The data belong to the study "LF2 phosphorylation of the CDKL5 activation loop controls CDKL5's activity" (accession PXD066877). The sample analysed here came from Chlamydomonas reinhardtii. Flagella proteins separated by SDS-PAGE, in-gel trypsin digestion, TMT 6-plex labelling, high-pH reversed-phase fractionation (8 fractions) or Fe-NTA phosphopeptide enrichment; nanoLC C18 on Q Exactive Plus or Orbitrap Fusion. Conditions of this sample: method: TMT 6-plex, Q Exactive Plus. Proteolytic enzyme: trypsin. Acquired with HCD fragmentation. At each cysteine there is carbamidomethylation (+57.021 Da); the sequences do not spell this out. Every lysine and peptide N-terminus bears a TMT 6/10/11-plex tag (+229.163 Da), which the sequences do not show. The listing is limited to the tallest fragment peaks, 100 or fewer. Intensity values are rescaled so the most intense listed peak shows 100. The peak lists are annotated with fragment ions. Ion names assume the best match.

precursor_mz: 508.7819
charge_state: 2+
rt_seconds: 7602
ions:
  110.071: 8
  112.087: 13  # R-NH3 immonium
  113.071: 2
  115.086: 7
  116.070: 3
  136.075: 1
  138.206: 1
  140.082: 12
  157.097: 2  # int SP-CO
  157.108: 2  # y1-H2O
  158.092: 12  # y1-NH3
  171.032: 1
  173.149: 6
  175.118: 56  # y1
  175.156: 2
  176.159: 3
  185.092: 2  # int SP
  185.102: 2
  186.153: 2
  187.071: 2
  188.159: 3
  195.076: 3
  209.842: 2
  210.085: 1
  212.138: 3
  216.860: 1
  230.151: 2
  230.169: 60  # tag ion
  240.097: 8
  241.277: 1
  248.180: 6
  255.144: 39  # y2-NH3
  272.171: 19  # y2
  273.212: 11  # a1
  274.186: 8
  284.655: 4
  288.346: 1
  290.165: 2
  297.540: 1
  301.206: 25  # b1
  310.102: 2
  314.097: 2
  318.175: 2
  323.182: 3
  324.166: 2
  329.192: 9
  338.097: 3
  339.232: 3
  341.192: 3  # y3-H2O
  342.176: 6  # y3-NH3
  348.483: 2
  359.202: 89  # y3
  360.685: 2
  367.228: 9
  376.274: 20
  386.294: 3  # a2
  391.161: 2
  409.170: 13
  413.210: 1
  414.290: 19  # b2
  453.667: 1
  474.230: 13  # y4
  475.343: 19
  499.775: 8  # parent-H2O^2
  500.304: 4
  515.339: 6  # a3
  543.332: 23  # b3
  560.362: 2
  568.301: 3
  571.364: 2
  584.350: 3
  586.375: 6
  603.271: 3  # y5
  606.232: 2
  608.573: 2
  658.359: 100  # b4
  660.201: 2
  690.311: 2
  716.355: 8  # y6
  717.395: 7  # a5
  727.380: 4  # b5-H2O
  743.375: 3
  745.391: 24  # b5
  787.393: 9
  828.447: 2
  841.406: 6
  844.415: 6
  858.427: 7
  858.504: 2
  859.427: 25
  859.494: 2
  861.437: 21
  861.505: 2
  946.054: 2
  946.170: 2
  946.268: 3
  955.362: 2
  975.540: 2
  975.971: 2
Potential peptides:
1. AIEDSPR, probability 99%
Formula: C40[13C]4H74N11[15N]O15 | Mass error: -0.9 ppm | Cleavages seen: 6 of 6 | Protein match: Uncharacterized protein (CHLRE_12g555950v5, A0A2K3D5V4) | Protein positions: 3869-3875 | Species: Chlamydomonas reinhardtii